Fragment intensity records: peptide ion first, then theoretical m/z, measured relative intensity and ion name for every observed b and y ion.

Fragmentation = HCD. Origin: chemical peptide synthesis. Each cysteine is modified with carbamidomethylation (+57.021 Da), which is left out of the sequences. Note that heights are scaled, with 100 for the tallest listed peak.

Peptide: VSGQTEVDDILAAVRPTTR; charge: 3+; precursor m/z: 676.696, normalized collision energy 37
```text
(175.119, 16) y1
(187.108, 25) b2
(244.129, 1) b3
(276.167, 3) y2
(365.222, 1) y6^2+
(372.188, 4) b4
(400.741, 4) y7^2+
(436.259, 6) y8^2+
(473.235, 2) b5
(474.267, 19) y4
(492.801, 14) y9^2+
(549.343, 78) y10^2+
(606.857, 63) y11^2+
(630.368, 2) y5
(664.370, 74) y12^2+
(713.904, 84) y13^2+
(729.437, 2) y6
(778.426, 60) y14^2+
(800.474, 2) y7
(828.949, 100) y15^2+
(871.511, 4) y8
(892.979, 5) y16^2+
(921.489, 26) y17^2+
(965.005, 30) y18^2+
(984.595, 3) y9
(1097.679, 1) y10
```

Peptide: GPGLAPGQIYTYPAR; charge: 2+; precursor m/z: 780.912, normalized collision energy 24
```text
(155.081, 2) b2
(175.119, 1) y1
(212.103, 4) b3
(325.187, 9) b4
(343.209, 8) y3
(396.224, 48) b5
(493.277, 2) b6
(506.267, 3) y8^2+
(506.272, 3) y4
(550.298, 1) b7
(583.304, 17) y10^2+
(607.320, 2) y5
(618.822, 15) y11^2+
(678.357, 2) b8
(703.875, 1) y13^2+
(752.401, 2) y14^2+
(770.383, 7) y6
(791.441, 2) b9
(883.467, 5) y7
(954.504, 1) b10
(1011.526, 2) y8
(1055.552, 1) b11
(1068.547, 3) y9
(1165.600, 100) y10
(1218.615, 3) b12
(1236.637, 22) y11
(1349.721, 1) y12
(1406.743, 2) y13
```

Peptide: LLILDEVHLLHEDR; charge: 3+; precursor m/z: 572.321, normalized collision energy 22
```text
(175.119, 1) y1
(227.175, 27) b2
(290.146, 1) y2
(335.169, 1) y5^2+
(340.259, 7) b3
(391.711, 1) y6^2+
(419.188, 1) y3
(453.344, 1) b4
(460.241, 1) y7^2+
(509.775, 2) y8^2+
(556.247, 2) y4
(574.296, 3) y9^2+
(631.810, 19) y10^2+
(669.331, 1) y5
(688.352, 42) y11^2+
(713.409, 1) b12^2+
(744.894, 100) y12^2+
(770.922, 1) b13^2+
(782.416, 1) y6
(801.436, 12) y13^2+
(919.474, 1) y7
(933.540, 1) b8
```

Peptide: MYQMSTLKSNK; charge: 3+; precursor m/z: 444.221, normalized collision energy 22
```text
(147.113, 4) y1
(261.156, 1) y2
(295.111, 13) b2
(295.187, 1) y5^2+
(345.711, 1) y6^2+
(348.188, 4) y3
(389.227, 3) y7^2+
(423.170, 2) b3
(454.747, 16) y8^2+
(476.283, 2) y4
(518.776, 69) y9^2+
(589.367, 2) y5
(600.308, 100) y10^2+
(690.414, 1) y6
(777.446, 6) y7
(908.487, 6) y8
```